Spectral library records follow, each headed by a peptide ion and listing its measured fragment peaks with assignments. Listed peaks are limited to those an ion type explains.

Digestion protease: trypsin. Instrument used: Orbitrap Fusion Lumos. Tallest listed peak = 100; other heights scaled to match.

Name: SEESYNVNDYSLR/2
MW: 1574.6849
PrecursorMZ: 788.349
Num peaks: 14
136.075 46 Y immonium
175.118 20 y1
189.086 44 a2
217.082 72 b2
288.202 18 y2
346.126 23 b3
375.233 17 y3
538.297 27 y4
767.366 87 y6
866.433 58 y7
980.478 100 y8
1143.543 44 y9
1230.565 70 y10
1359.620 39 y11
Assignment confidence: 0.99